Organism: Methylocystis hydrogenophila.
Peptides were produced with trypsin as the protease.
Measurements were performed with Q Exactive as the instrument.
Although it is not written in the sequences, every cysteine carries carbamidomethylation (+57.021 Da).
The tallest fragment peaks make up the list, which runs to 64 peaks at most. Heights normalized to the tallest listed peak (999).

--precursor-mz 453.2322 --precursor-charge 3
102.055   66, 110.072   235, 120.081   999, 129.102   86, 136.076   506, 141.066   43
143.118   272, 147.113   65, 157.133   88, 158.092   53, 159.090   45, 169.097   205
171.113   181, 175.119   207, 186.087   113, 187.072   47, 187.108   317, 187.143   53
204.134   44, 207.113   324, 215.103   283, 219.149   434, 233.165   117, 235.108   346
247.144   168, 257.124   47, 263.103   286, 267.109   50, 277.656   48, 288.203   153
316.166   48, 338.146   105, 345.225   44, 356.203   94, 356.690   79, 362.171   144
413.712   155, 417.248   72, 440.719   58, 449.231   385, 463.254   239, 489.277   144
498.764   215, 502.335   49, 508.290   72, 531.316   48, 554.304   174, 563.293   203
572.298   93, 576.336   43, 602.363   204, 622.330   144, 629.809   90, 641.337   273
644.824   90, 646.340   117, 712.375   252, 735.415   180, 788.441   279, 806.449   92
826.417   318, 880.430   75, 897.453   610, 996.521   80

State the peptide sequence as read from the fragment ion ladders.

From precursor m/z 453.2322 and charge 3+, the neutral mass comes to 1356.675 Da.

Stepping through the y ions from the C-terminus, beginning from water plus a proton (19.018):
y1 175.119: +156.101 = R
y2 288.203: +113.084 = L/I
y3 417.248: +129.045 = E
y4 554.304: +137.056 = H
y5 641.337: +87.033 = S
y6 712.375: +71.038 = A
y7 826.417: +114.042 = N
y8 897.453: +71.036 = A
y9 996.521: +99.068 = V
Last y -> MH+ (whole peptide): 361.16 = a stretch of undetermined residues

b ions read from the N-terminal end; the starting point is a proton (1.007):
b2 215.103: +214.096 = a gap consistent with D + V
b3 362.171: +147.068 = F

Result: [214.096 Da]FVANASHELR, incomplete where a mass is shown. L stands for leucine or isoleucine, which have the same mass.

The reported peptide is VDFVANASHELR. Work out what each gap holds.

214.096 = VD (calculated 214.095)
Total: 1356.679 Da calculated, 1356.675 Da from the precursor.

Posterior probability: 0.99
Assignments: 102.055 = imm. E, 110.072 = imm. H, 120.081 = imm. F, 143.118 = int VA-CO, 158.092 = y1-NH3, 171.113 = int VA, 175.119 = y1, 186.087 = int AN, 187.108 = a2, 215.103 = b2, 219.149 = int FV-CO, 235.108 = int DF-CO, 247.144 = int FV, 257.124 = int ANA, 263.103 = int DF, 267.109 = int HE, 277.656 = y4++, 288.203 = y2, 356.690 = y6++, 362.171 = b3, 413.712 = y7++, 417.248 = y3, 440.719 = y8-NH3++, 449.231 = y8++, 498.764 = y9++, 554.304 = y4, 563.293 = y10-H2O++, 572.298 = y10++, 629.809 = y11++, 641.337 = y5, 712.375 = y6, 826.417 = y7, 880.430 = y8-NH3, 897.453 = y8, 996.521 = y9